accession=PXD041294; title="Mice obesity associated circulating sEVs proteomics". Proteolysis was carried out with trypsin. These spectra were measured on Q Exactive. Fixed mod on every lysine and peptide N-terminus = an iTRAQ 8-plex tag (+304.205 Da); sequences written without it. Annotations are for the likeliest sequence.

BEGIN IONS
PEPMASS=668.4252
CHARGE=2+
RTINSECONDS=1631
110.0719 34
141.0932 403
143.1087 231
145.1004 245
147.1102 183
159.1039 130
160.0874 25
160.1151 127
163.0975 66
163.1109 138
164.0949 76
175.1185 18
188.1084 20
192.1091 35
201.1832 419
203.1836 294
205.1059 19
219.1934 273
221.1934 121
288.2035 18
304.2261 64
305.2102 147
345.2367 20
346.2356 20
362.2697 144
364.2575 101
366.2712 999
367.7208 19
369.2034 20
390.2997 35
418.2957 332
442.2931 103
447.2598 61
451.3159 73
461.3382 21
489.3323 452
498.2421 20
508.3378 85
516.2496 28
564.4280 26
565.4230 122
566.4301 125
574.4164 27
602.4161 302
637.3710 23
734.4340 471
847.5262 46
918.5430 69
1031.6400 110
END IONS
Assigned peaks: {"y1": 451.3159, "y2": 508.3378, "y4": 734.4340, "y4 2+": 367.7208, "y5": 847.5262, "y6": 918.5430, "b1": 418.2957, "b2": 489.3323, "b3": 602.4161, "a1": 390.2997, "a2": 461.3382, "a3": 574.4164, "whole tag": 305.2102}
Best candidate: LALPEGK (98%)
Modifications: only the fixed ones | Elemental formula: C47[13C]14H106N14[15N]2O16 | Intensity explained: 30% | Precursor neutral mass: 1334.836 Da | Order not fixed by the main ion series: P4-E5